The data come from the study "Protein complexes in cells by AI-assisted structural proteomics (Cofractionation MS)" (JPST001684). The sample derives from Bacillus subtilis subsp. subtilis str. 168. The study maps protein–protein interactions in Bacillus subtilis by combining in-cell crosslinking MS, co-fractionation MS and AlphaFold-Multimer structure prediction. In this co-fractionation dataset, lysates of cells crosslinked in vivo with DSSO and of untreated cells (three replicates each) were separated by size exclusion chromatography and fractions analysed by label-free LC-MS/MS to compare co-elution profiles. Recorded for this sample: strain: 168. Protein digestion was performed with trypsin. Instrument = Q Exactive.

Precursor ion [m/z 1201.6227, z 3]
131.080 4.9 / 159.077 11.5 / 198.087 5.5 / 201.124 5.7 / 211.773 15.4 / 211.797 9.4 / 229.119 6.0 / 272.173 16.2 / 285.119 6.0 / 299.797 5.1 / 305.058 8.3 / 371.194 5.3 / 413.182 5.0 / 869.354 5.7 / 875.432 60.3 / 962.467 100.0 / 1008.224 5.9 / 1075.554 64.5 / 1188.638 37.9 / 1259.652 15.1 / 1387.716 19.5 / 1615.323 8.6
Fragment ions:
272.173	y2 +PR
875.432	y8
962.467	y9 +S
1075.554	y10 +I
1188.638	y11 +L
1259.652	y12 +A
1387.716	y13 +Q
1615.323	y31(2+)
159.077	b2 +SA
198.087	b3-H2O
285.119	b4-H2O
413.182	b6-H2O
131.080	a2
201.124	internal SI
229.119	internal VE
371.194	internal EIQ
Suggested sequence: SAGSAGSSITASMEGTRPILVEIQALISPTSFGNPR [highly likely, 90%]
PTMs: none; Theoretical neutral mass: 3601.8410 Da; Error: +1.5 ppm; Matched intensity: 88%; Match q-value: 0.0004; From protein: DNA repair protein RadA (radA, P37572); Position in protein: 289-324; Organism: Bacillus subtilis